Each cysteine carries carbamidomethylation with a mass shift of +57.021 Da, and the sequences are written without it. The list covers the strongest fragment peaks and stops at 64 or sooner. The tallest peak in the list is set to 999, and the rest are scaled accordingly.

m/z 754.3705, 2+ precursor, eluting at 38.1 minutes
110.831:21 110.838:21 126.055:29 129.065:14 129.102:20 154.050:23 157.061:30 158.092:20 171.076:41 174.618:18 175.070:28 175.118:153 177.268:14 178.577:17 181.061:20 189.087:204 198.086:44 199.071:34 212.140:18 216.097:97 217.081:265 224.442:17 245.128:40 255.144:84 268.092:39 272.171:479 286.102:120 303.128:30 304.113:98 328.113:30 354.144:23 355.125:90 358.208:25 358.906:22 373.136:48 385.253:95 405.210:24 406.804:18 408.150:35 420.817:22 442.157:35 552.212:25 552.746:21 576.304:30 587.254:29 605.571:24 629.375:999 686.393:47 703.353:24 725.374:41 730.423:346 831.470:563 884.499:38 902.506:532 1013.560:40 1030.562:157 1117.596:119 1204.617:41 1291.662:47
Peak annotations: 629.375 is y5+; 831.470 is y7+; 902.506 is y8+; 272.171 is y2+; 730.423 is y6+; 217.081 is b2+; 189.087 is a2+; 1030.562 is y9+; 175.118 is y1+; 286.102 is b3-H2O+; 1117.596 is y10+; 304.113 is b3+; 216.097 is SQ internal; 385.253 is y3+; 255.144 is y2-NH3+; 373.136 is b4-H2O+; 1291.662 is y12+; 198.086 is SQ-H2O internal; 1204.617 is y11+; 245.128 is PF internal; 884.499 is y8-H2O+; 199.071 is b2-H2O+; 157.061 is SS-H2O internal; 303.128 is SSQ internal; 175.070 is SS internal; 358.208 is PFL internal; 158.092 is y1-NH3+
Assignment: SESSSQATTPFLPR
Match probability: 99%
Calculated mass: 1506.7314 Da; Mass error: -3.3 ppm; Backbone bonds with an ion: 11 of 13; Protein: Butyrophilin-like protein 8 (BTNL8, Q6UX41); Organism: Homo sapiens; Order not fixed by the main ion series: S1-E2, P10-F11

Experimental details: Sample: Homo sapiens. Fragmentation type: HCD.